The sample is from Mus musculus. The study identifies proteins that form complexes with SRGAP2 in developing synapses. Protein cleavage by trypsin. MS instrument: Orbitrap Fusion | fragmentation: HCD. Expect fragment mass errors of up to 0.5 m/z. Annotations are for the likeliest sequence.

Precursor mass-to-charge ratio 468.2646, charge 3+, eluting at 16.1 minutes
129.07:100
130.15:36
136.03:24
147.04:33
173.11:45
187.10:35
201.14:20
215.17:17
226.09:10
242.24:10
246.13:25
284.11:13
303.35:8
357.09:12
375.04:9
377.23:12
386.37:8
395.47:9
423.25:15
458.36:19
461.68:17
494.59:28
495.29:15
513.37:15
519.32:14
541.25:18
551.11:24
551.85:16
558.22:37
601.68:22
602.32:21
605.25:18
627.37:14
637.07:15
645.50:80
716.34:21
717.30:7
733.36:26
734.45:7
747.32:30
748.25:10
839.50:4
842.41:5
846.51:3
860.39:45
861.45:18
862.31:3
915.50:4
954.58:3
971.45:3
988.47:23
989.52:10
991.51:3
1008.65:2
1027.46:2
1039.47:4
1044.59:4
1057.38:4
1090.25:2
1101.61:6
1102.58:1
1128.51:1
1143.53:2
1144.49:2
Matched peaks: 147.04 = y1 +K; 246.13 = y2 +V; 375.04 = y3 +E; 747.32 = y6 +ENE; 860.39 = y7 +I; 988.47 = y8 +K; 494.59 = y8^2+; 1101.61 = y9 +L; 551.11 = y9^2+; 601.68 = y10^2+ +T; 645.50 = y11^2+ +S; 201.14 = b2 +LS; 129.07 = y1-H2O; 357.09 = y3-H2O; 842.41 = y7-H2O; 971.45 = y8-NH3; 284.11 = b3-H2O; 173.11 = a2; 748.25 = y6 M+1; 861.45 = y7 M+1; 989.52 = y8 M+1; 1102.58 = y9 M+1
Top candidate: LSTLKIENEEVK
Probability correct: 99%
Mods: none; Formula: C61H107N15O22; Monoisotopic mass: 1401.7715 Da; Mass error: +0.3 ppm; From protein: SLIT-ROBO Rho GTPase-activating protein 2 (Srgap2, Q91Z67); Position in protein: 377-388; Species: Mus musculus